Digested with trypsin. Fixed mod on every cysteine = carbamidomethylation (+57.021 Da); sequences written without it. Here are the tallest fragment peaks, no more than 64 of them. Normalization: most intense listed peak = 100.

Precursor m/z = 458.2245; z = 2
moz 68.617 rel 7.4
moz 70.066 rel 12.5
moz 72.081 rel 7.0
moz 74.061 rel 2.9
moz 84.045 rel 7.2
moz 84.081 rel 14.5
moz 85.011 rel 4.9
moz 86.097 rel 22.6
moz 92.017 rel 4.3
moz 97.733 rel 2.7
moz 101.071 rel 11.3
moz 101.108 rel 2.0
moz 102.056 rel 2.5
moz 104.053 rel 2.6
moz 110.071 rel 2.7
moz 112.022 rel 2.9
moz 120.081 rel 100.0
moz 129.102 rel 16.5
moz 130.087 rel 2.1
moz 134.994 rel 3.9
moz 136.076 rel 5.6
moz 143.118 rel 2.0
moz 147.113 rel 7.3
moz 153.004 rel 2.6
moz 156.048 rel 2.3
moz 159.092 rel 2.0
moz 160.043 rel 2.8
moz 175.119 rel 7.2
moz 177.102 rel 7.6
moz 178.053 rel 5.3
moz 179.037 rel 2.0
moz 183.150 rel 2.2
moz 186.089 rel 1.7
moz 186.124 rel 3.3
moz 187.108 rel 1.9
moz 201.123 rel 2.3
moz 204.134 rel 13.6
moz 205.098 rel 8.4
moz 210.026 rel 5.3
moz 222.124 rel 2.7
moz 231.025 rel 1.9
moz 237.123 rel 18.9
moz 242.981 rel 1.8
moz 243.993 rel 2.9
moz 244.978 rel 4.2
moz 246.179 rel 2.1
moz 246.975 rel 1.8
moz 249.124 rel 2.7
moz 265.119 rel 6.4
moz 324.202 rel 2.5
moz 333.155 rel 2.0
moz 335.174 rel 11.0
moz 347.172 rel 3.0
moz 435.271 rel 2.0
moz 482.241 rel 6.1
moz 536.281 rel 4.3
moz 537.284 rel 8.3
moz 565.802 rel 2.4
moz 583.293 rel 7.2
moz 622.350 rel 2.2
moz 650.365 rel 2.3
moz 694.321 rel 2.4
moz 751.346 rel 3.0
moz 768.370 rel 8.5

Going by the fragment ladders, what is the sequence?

The precursor's neutral mass is 914.434 Da, given m/z 458.2245 and charge 2+.

y ladder from the C-terminus, baseline water + proton = 19.018:
y1 147.113: +128.095 = K
y2 204.134: +57.021 = G
y3 335.174: +131.040 = M
y4 482.241: +147.067 = F
y5 583.293: +101.052 = T
y7 768.370: +185.077 = a gap, perhaps A + N, or G + Q
Intact peptide (MH+) less the final y ion: 147.07 = F

b series, read from the N-terminus, beginning at a proton (1.007):
b2 205.098: +204.091 = a gap, perhaps F + G
b3 333.155: +128.057 = Q

Joining the ladders at b 205.098 and y 768.370: 57.02 = G

The peptide matched here is FGQTFMGK; its mass is calculated as 914.432 Da.

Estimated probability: 99%
Peaks accounted for: {"74.061": "imm(T)", "84.045": "imm(Q-NH3)", "84.081": "imm(K-NH3)", "101.071": "imm(Q)", "101.108": "imm(K)", "104.053": "imm(M)", "120.081": "imm(F)", "129.102": "y1-H2O", "130.087": "y1-NH3", "147.113": "y1", "177.102": "a2", "186.089": "int. GQ", "186.124": "y2-H2O", "187.108": "y2-NH3", "204.134": "y2", "205.098": "b2", "249.124": "int. TF", "333.155": "b3", "335.174": "y3", "347.172": "y6-H2O^2", "482.241": "y4", "583.293": "y5", "694.321": "y6-NH3", "751.346": "y7-NH3", "768.370": "y7"}